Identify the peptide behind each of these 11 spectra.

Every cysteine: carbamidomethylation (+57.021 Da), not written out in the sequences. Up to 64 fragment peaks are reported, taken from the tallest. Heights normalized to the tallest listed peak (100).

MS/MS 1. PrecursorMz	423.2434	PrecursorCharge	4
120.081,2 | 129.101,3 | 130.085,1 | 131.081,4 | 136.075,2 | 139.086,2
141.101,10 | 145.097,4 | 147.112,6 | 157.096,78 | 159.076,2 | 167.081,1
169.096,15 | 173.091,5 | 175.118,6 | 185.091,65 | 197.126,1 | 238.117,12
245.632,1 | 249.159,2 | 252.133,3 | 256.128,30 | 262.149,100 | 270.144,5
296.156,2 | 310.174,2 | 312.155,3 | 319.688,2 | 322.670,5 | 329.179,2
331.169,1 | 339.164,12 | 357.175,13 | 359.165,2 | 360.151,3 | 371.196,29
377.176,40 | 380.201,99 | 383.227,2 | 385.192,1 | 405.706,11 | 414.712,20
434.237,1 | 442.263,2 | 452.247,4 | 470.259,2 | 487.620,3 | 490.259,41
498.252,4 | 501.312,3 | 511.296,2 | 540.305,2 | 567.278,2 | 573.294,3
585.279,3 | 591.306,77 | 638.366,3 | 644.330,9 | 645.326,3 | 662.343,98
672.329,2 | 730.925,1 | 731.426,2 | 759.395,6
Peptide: ASASQRPQLIHQVVR
Reliability: 90%
Lower-ranked matches: none found
Modifications: none; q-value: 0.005; Taxon: Caenorhabditis elegans; Order not fixed by the main ion series: S4-I10, Q12-V14
Assignments:
ion	m/z
a2	131.081
b2	159.076
y1	175.118
y5++	319.688
y12+++	487.620
y4	501.312
y13+++	511.296
y14+++	540.305
y5	638.366
y12++	730.925
y12++ 13C	731.426

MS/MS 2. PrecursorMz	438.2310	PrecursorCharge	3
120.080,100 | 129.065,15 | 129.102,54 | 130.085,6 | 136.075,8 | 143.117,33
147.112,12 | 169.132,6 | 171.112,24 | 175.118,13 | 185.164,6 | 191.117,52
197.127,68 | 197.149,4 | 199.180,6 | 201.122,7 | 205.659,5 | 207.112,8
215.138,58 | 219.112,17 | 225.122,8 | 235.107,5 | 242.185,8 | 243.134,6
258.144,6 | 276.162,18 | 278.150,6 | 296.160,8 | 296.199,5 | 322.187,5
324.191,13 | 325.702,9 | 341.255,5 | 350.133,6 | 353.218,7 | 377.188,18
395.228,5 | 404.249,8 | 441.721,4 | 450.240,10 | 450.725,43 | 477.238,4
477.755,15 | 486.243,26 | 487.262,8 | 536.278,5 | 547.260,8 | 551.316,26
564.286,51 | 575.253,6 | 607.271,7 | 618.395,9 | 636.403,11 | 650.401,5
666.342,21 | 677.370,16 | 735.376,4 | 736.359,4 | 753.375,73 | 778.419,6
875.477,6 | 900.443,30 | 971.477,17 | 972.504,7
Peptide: EIVAFSDFKEK
Reliability: 99%
Lower-ranked matches: none found
Modifications: none; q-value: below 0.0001; Taxon: Caenorhabditis elegans; Order not fixed by the main ion series: E1-I2, K9-E10
Assignments:
ion	m/z
F immonium	120.080
y1-H2O	129.102
y1-NH3	130.085
internal VA-CO	143.117
y1	147.112
internal VA	171.112
internal AF-CO	191.117
internal FS-CO	207.112
a2	215.138
internal AF	219.112
b2-H2O	225.122
internal FS	235.107
b2	243.134
y2-H2O	258.144
y4++	276.162
b3-H2O	324.191
internal FSD	350.133
y6++	377.188
b4-H2O	395.228
y3	404.249
y7-H2O++	441.721
y7++	450.725
y8-H2O++	477.238
y8++	486.243
y4	551.316
y5	666.342
y6	753.375
y7	900.443
y8	971.477

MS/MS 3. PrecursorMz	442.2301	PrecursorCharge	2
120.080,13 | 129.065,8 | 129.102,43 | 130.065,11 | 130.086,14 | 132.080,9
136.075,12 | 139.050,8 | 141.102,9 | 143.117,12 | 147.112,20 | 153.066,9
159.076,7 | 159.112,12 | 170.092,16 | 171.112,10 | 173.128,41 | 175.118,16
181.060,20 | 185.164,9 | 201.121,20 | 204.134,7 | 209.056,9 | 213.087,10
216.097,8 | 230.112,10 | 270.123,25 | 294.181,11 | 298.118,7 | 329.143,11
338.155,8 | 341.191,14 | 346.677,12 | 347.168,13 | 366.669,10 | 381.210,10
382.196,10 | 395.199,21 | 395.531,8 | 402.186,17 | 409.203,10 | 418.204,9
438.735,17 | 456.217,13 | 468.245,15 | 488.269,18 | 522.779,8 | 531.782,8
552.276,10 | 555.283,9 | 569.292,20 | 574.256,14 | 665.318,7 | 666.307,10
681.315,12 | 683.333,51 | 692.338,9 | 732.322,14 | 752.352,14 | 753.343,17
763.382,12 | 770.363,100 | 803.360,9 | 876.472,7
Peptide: LSNTSSFK
Reliability: 99%
Lower-ranked matches: none found
Modifications: none; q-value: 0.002; Taxon: Caenorhabditis elegans; Order not fixed by the main ion series: none
Assignments:
ion	m/z
F immonium	120.080
y1-H2O	129.102
y1-NH3	130.086
y1	147.112
a2	173.128
b2	201.121
y2	294.181
y3	381.210
y4	468.245
y5	569.292
y6-H2O	665.318
y6-NH3	666.307
y6	683.333
y7-H2O	752.352
y7-NH3	753.343
y7	770.363

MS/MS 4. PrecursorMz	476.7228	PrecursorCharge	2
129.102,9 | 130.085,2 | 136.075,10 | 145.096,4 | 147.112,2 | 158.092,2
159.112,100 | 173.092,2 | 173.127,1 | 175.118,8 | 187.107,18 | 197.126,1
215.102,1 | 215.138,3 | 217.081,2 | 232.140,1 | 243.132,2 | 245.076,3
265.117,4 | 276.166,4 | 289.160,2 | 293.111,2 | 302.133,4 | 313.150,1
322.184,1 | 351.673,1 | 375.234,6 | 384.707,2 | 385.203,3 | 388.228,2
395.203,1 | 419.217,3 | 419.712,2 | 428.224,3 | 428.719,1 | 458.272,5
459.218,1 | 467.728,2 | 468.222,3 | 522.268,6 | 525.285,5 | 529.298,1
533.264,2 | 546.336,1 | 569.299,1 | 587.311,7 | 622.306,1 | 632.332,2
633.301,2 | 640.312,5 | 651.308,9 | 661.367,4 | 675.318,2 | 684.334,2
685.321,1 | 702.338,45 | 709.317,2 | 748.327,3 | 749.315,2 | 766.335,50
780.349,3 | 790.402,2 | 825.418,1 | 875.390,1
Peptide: SVDEM[Oxidation]VTR
Reliability: 99%
Lower-ranked matches: none found
Modifications: oxidation on M5; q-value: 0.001; Taxon: Caenorhabditis elegans; Order not fixed by the main ion series: S1-V2
Assignments:
ion	m/z
y1-NH3	158.092
a2	159.112
y1	175.118
b2	187.107
internal VD	215.102
internal DE-CO	217.081
internal DE	245.076
y2	276.166
b3	302.133
y3	375.234
y4-CH4SO	458.272
y4	522.268
y5-CH4SO	587.311
y5-H2O	633.301
y5	651.308
y6-CH4SO	702.338
y6-H2O	748.327
y6-NH3	749.315
y6	766.335

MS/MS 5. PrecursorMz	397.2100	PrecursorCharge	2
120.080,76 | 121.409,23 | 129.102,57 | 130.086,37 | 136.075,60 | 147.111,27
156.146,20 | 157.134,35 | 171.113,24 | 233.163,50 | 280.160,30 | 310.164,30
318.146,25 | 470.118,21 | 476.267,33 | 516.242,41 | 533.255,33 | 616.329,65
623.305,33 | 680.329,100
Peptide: LGM[Oxidation]LTDK
Reliability: 98%
Lower-ranked matches: none found
Modifications: oxidation on M3; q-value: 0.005; Taxon: Caenorhabditis elegans; Order not fixed by the main ion series: L4-D6
Assignments:
ion	m/z
y1-H2O	129.102
y1-NH3	130.086
y1	147.111
b2	171.113
b3	318.146
y4	476.267
y6-CH4SO	616.329
y5	623.305
y6	680.329

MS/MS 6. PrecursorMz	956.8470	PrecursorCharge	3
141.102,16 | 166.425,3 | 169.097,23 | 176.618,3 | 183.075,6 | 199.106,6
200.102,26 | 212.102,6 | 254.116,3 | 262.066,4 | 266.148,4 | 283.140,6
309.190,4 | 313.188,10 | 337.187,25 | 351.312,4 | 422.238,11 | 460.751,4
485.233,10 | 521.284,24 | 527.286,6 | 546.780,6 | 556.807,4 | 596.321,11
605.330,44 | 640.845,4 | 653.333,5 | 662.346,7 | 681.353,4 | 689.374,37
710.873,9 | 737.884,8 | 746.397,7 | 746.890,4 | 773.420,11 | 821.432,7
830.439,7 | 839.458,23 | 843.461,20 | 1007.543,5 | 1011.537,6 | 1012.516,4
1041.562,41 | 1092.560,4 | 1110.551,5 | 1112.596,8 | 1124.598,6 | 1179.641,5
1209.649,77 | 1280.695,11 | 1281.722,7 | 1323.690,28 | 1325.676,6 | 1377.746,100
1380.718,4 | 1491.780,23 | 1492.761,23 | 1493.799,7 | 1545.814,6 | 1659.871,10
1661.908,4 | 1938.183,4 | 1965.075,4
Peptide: AQISDKPVPSSVNPAPAPAPTPSAGLVGSR
Reliability: 90%
Lower-ranked matches: none found
Modifications: none; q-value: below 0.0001; Taxon: Caenorhabditis elegans; Order not fixed by the main ion series: A1-Q2, S4-V8, P9-V12, P20-T21, P22-R30
Assignments:
ion	m/z
internal PA-CO	141.102
internal PA	169.097
b2-NH3	183.075
internal PT	199.106
b2	200.102
internal NP	212.102
internal PAP	266.148
internal NPA	283.140
b3	313.188
internal PAPA	337.187
y9++	422.238
internal PSSVN	485.233
y11++	521.284
b11-H2O++	546.780
y12++	556.807
b12-H2O++	596.321
b12++	605.330
y14++	640.845
b13-H2O++	653.333
b13++	662.346
y15++	689.374
b14++	710.873
b15-NH3++	737.884
b15++	746.397
y17++	773.420
b17-H2O++	821.432
b17++	830.439
b8	839.458
y9	843.461
y11	1041.562
b11-H2O	1092.560
y12	1112.596
b12	1209.649
y14	1280.695
b13	1323.690
y15	1377.746
b15	1491.780
y17	1545.814
b17	1659.871

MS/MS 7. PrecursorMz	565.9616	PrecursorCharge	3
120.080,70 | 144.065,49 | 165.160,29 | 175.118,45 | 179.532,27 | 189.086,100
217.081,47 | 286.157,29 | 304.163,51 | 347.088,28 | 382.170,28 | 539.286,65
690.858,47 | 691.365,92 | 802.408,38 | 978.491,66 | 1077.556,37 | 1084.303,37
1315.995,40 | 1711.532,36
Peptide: DTVGFVVGDKNLFER
Reliability: 90%
Lower-ranked matches: none found
Modifications: none; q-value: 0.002; Taxon: Caenorhabditis elegans; Order not fixed by the main ion series: D1-T2, G4-V6, G8-F13
Assignments:
ion	m/z
F immonium	120.080
y1	175.118
a2	189.086
b2	217.081
y2-H2O	286.157
y2	304.163
y9++	539.286
y12++	690.858
y8	978.491
y9	1077.556

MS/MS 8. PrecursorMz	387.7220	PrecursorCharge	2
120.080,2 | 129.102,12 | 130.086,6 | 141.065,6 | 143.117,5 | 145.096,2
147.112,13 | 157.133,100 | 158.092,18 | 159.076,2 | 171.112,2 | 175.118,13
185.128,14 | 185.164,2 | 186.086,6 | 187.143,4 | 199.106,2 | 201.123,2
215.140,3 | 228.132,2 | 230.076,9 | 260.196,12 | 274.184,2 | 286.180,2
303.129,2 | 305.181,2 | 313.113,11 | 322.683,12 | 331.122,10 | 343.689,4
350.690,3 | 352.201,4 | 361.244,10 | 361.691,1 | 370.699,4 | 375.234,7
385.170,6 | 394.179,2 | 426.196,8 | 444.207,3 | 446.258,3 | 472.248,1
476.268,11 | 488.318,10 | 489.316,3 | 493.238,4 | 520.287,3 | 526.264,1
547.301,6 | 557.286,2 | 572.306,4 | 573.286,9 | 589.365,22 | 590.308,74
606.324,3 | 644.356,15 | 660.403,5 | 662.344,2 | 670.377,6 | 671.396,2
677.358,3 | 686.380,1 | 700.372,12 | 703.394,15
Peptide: ALNDTIK
Reliability: 99%
Lower-ranked matches: none found
Modifications: none; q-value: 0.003; Taxon: Caenorhabditis elegans; Order not fixed by the main ion series: none
Assignments:
ion	m/z
y1-H2O	129.102
y1-NH3	130.086
y1	147.112
a2	157.133
b2	185.128
internal TI-CO	187.143
internal TI	215.140
internal LN	228.132
internal ND	230.076
y2	260.196
internal NDT-H2O	313.113
internal NDT	331.122
y6-NH3++	343.689
y6++	352.201
y3	361.244
internal LNDT	444.207
y4	476.268
y5-H2O	572.306
y5-NH3	573.286
y5	590.308
y6	703.394

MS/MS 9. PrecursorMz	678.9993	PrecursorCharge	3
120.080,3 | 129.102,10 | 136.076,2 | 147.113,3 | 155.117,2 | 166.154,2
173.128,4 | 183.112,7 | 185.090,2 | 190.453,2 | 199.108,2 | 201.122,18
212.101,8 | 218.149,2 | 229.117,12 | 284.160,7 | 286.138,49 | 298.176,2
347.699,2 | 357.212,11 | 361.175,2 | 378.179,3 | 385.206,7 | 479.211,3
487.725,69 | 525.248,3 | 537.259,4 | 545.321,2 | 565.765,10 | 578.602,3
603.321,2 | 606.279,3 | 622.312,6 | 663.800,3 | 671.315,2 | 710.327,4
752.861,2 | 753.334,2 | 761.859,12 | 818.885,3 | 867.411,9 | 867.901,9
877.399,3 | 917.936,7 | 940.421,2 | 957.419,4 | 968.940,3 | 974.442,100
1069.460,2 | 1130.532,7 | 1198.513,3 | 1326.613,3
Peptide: VTTPNPVKEETENAFCAK
Reliability: 99%
Lower-ranked matches: none found
Modifications: only the fixed ones; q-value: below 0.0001; Taxon: Caenorhabditis elegans; Order not fixed by the main ion series: V1-T2, P6-V7, T11-E12, N13-A14
Assignments:
ion	m/z
F immonium	120.080
y1-H2O	129.102
y1	147.113
a2	173.128
b2-H2O	183.112
b2	201.122
y2	218.149
b3-H2O	284.160
internal VKE	357.212
y3	378.179
y4	525.248
y11++	663.800
y6	710.327
y13-H2O++	752.861
y13++	761.859
y14++	818.885
y15++	867.411
y16++	917.936
y8	940.421
y9	1069.460
y10	1198.513
y11	1326.613

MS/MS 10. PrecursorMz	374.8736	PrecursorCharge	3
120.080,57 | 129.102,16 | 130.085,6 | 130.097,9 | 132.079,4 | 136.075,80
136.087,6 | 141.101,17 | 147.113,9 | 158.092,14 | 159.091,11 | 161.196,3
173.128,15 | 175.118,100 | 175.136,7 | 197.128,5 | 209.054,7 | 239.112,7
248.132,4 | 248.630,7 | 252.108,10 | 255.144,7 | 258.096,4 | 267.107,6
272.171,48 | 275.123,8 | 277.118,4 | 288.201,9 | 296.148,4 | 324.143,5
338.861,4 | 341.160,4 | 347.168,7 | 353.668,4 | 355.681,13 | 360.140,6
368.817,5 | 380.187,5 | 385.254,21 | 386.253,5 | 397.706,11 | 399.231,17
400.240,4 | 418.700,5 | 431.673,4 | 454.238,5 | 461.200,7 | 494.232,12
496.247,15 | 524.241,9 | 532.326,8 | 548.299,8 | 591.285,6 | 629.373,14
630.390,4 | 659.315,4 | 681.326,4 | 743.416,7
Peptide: LEHNPFIPR
Reliability: 99%
Lower-ranked matches: none found
Modifications: none; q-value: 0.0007; Taxon: Caenorhabditis elegans; Order not fixed by the main ion series: L1-H3
Assignments:
ion	m/z
F immonium	120.080
y1-NH3	158.092
y1	175.118
internal EH-CO	239.112
internal HN	252.108
y2-NH3	255.144
internal EH	267.107
y2	272.171
b5++	296.148
b3	380.187
y3	385.254
b4	494.232
y4	532.326
b5	591.285
y5	629.373
y6	743.416

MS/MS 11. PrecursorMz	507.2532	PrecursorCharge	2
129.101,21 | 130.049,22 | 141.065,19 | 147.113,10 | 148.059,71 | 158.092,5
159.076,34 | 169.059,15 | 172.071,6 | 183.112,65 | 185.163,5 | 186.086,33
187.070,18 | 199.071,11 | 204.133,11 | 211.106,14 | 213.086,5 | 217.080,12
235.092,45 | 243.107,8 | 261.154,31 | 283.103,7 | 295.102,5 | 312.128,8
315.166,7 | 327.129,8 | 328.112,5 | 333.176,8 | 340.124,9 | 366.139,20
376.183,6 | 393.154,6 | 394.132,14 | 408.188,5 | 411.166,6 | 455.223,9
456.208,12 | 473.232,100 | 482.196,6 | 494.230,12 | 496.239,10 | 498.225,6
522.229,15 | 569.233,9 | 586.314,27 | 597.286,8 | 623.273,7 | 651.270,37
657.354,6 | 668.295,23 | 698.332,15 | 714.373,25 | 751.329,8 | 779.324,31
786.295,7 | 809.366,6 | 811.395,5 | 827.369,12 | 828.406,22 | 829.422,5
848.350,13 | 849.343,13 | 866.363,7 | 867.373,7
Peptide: ANNGALPDNK
Reliability: 99%
Lower-ranked matches: none found
Modifications: none; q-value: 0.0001; Taxon: Caenorhabditis elegans; Order not fixed by the main ion series: A1-N2
Assignments:
ion	m/z
y1-H2O	129.101
y1	147.113
a2	158.092
b2-NH3	169.059
b2	186.086
internal NGA	243.107
y2	261.154
b3-NH3	283.103
internal PDN	327.129
b4-NH3	340.124
y3	376.183
y4-H2O	455.223
y4-NH3	456.208
y4	473.232
y5	586.314
y6	657.354
y7	714.373
y8-NH3	811.395
y8	828.406

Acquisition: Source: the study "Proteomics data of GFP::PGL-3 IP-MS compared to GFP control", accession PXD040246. The biological material was derived from Caenorhabditis elegans. Sample conditions: material: embryos; treatment: heat stress (26 °C); extract: GFP-Trap immunoprecipitation. The sample was digested using trypsin. Setup: Orbitrap Exploris 480, HCD.